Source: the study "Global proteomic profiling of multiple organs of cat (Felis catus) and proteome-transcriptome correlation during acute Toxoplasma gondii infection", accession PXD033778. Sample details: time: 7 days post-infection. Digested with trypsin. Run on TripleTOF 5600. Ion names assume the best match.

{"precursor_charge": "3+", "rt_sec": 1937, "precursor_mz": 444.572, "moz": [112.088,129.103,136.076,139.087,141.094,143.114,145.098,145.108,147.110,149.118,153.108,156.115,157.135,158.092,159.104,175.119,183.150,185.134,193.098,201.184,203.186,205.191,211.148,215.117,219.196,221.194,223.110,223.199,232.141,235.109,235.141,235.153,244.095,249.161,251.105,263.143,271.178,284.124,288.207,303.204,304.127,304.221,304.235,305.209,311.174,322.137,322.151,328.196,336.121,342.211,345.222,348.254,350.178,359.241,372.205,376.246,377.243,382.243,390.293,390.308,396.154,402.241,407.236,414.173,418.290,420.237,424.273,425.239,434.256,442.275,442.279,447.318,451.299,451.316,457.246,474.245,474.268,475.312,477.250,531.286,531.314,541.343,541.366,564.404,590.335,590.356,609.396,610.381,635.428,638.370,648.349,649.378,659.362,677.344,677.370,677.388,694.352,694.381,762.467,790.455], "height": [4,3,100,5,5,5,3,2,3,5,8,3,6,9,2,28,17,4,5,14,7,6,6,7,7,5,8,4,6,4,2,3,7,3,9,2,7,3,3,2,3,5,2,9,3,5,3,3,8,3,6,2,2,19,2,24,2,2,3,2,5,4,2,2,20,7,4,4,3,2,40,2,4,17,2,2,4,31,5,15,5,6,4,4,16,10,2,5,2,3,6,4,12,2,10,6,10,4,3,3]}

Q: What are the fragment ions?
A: 175.119 (y1+ +R); 288.207 (y2+ +L); 359.241 (y3+ +A); 474.268 (y4+ +D); 531.286 (y5+ +G); 694.352 (y6+ +Y); 418.290 (b1+ +(+304.21)-L); 475.312 (b2+ +G); 638.370 (b3+ +Y); 158.092 (y1-NH3+); 271.178 (y2-NH3+); 342.211 (y3-NH3+); 457.246 (y4-NH3+); 390.308 (a1+); 447.318 (a2+); 610.381 (a3+); 244.095 (int(GDA)); 336.121 (int(YGD)); 112.088 (immonium R-NH3); 136.076 (immonium Y)

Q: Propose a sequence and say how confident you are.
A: (+304.21)-LGYYGDALR (confidence 0.99)